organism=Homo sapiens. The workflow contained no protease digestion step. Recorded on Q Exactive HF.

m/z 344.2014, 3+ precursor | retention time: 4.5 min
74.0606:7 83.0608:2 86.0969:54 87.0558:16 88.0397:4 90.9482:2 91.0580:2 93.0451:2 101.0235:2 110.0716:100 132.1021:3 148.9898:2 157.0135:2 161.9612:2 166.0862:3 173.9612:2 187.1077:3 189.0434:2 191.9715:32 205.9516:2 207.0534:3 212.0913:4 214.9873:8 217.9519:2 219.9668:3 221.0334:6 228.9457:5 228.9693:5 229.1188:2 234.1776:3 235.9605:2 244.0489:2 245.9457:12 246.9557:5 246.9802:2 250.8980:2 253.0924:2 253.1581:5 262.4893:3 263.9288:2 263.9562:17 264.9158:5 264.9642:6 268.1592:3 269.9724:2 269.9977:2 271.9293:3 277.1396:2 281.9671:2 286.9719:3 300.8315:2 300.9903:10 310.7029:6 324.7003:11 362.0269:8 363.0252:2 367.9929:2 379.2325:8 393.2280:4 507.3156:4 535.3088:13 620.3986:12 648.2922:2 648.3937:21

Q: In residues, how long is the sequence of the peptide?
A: Residues: 9.

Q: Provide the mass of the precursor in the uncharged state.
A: 1029.582 Da, which is the difference m/z − 1.00728 multiplied by 3.

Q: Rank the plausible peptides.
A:
#1 HRAGLLHNI [probable]

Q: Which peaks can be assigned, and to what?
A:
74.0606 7 unknown
83.0608 2 unknown
86.0969 54 immonium L/I
87.0558 16 immonium N
88.0397 4 unknown
90.9482 2 unknown
91.0580 2 unknown
93.0451 2 unknown
101.0235 2 unknown
110.0716 100 immonium H
132.1021 3 y1+
148.9898 2 unknown
157.0135 2 unknown
161.9612 2 unknown
166.0862 3 unknown
173.9612 2 unknown
187.1077 3 unknown
189.0434 2 unknown
191.9715 32 unknown
205.9516 2 unknown
207.0534 3 unknown
212.0913 4 unknown
214.9873 8 unknown
217.9519 2 unknown
219.9668 3 unknown
221.0334 6 unknown
228.9457 5 unknown
228.9693 5 unknown
229.1188 2 y2-NH3+
234.1776 3 unknown
235.9605 2 unknown
244.0489 2 unknown
245.9457 12 unknown
246.9557 5 unknown
246.9802 2 unknown
250.8980 2 unknown
253.0924 2 unknown
253.1581 5 unknown
262.4893 3 unknown
263.9288 2 unknown
263.9562 17 unknown
264.9158 5 unknown
264.9642 6 unknown
268.1592 3 b5++
269.9724 2 unknown
269.9977 2 unknown
271.9293 3 unknown
277.1396 2 b2-NH3+
281.9671 2 unknown
286.9719 3 unknown
300.8315 2 unknown
300.9903 10 unknown
310.7029 6 unknown
324.7003 11 b6++
362.0269 8 unknown
363.0252 2 unknown
367.9929 2 unknown
379.2325 8 unknown
393.2280 4 b7++
507.3156 4 a5+
535.3088 13 b5+
620.3986 12 a6+
648.2922 2 unknown
648.3937 21 b6+

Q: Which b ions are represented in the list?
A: b5, b6 and b7.